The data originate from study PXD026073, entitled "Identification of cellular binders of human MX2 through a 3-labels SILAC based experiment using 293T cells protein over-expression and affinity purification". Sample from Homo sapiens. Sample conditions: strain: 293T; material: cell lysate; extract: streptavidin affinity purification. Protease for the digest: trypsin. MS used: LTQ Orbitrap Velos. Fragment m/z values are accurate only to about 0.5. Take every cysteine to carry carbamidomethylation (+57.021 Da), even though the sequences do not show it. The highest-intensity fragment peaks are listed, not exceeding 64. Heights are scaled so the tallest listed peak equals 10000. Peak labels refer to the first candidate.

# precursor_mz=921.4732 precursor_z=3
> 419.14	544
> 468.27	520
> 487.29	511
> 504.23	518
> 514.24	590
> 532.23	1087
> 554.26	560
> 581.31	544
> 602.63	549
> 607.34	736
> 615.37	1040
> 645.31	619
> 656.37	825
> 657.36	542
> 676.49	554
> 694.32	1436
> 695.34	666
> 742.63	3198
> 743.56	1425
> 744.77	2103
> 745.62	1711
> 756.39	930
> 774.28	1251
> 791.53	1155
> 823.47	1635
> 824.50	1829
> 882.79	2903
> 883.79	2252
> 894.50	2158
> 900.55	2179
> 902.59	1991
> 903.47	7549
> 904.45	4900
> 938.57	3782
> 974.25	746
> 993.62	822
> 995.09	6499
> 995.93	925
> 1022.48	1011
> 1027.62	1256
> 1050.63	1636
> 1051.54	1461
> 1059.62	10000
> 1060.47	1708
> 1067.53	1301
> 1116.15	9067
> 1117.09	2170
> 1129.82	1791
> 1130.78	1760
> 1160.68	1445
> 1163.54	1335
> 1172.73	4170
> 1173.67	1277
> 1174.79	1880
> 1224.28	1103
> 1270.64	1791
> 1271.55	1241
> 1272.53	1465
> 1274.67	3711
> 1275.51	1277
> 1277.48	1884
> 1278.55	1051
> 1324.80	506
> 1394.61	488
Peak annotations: 607.34 = y5+, 694.32 = y6+ +S, 823.47 = y7+ +E, 1067.53 = y9+ +ML, 938.57 = y16++, 995.09 = y17++ +I, 1059.62 = y18++ +E, 1116.15 = y19++ +L, 744.77 = y19+++, 1172.73 = y20++ +L, 1274.67 = y22++ +GM[Oxidation], 419.14 = b4+, 532.23 = b5+ +L, 645.31 = b6+ +L, 774.28 = b7+ +E, 676.49 = y6-H2O+, 514.24 = b5-H2O+, 756.39 = b7-H2O+, 504.23 = a5+, 1050.63 = y18-H2O++ or y9-NH3+, 695.34 = y6+ iso1
Plausible peptides:
* ITGM[Oxidation]LLEIDNSELLHMLESPESLR[Label:13C(6)], probability 0.99
Modifications: oxidation on M4 and a heavy SILAC label on R24
Chemical formula: C112[13C]6H198N30O41S2
Calculated monoisotopic mass: 2761.3973 Da
Mass error: +0.2 ppm
Explained intensity: 43%
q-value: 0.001
Measured neutral mass: 2761.398 Da
Residues whose order the peaks leave open: I1-T2, G3-M4, D9-H15, M16-L17, P20-R24